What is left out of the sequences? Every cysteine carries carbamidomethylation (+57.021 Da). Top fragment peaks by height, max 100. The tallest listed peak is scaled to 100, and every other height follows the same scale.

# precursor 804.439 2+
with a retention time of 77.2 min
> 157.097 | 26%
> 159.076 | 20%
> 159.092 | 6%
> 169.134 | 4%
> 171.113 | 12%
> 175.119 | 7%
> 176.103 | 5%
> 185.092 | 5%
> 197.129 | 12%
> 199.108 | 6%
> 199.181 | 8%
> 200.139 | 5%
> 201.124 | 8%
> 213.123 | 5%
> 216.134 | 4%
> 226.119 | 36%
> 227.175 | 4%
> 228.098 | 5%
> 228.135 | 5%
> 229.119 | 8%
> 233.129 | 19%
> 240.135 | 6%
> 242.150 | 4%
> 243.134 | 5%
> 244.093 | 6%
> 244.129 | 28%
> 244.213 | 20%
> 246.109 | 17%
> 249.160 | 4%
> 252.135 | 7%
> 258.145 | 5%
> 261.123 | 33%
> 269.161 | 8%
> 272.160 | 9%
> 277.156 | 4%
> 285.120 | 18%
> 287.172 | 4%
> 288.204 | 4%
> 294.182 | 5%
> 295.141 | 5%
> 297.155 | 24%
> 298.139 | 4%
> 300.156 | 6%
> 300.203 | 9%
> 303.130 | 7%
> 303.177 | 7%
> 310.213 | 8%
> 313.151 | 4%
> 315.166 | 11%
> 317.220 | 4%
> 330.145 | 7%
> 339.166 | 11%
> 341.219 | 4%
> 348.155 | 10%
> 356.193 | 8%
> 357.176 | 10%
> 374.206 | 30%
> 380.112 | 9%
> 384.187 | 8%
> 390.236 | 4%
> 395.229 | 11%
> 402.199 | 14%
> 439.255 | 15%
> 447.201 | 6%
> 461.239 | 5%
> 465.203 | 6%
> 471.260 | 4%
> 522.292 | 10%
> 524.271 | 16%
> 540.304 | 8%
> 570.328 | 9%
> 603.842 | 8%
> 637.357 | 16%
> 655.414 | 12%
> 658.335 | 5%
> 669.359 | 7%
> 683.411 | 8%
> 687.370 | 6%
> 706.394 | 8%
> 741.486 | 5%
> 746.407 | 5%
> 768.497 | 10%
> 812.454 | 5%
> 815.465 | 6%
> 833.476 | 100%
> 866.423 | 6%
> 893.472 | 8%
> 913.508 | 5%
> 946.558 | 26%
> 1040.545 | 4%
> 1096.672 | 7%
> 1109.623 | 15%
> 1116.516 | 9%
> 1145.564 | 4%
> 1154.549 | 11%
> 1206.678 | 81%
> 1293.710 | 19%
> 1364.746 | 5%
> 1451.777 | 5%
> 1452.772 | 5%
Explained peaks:
294.182,y2 +FK
395.229,y3 +T
524.271,y4 +E
637.357,y5 +I
833.476,y7 +PV
946.558,y8 +L
1109.623,y9 +Y
1206.678,y10 +P
603.842,y10++
1293.710,y11 +S
1364.746,y12 +A
1451.777,y13 +S
157.097,b2 +GV
244.129,b3 +S
315.166,b4 +A
402.199,b5 +S
277.156,y2-NH3
815.465,y7-H2O
226.119,b3-H2O
297.155,b4-H2O
384.187,b5-H2O
216.134,a3
287.172,a4
374.206,a5
159.076,internal-SA
169.134,internal-PV-CO
185.092,internal-SP
197.129,internal-PV
228.098,internal-SAS-H2O
233.129,internal-PY-CO
240.135,internal-VSA-H2O
243.134,internal-IE
246.109,internal-SAS
258.145,internal-VSA
261.123,internal-PY
310.213,internal-LPV
330.145,internal-SPY-H2O
348.155,internal-SPY
439.255,internal-PVIE
461.239,internal-SPYL
471.260,internal-PYLP
540.304,internal-PVIET
570.328,internal-PYLPV
683.411,internal-PYLPVI
687.370,internal-PVIETF
1452.772,y13 M+1
Best hit: GVSASPYLPVIETFK
Est. probability: 99%
Formula: C76H118N16O22; Calculated mass: 1606.8607 Da; Intensity explained: 65%; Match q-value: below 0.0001; Protein match: VPS9 domain-containing protein (EHI_163600, C4M3U1); Organism: Entamoeba histolytica; Observed mass: 1606.863 Da; Order not shown by the fragments: G1-V2, P9-V10, F14-K15

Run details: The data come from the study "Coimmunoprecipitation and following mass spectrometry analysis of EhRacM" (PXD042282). The sample comes from Entamoeba histolytica HM-1:IMSS. Experimental condition: strain: HM-1:IMSS; material: trophozoites; genotype: HA-EhRacM overexpression; treatment: DSP crosslinking; medium: BIS medium; extract: anti-HA co-immunoprecipitation eluate. Proteins were proteolysed with trypsin. Which instrument? Orbitrap Fusion Lumos.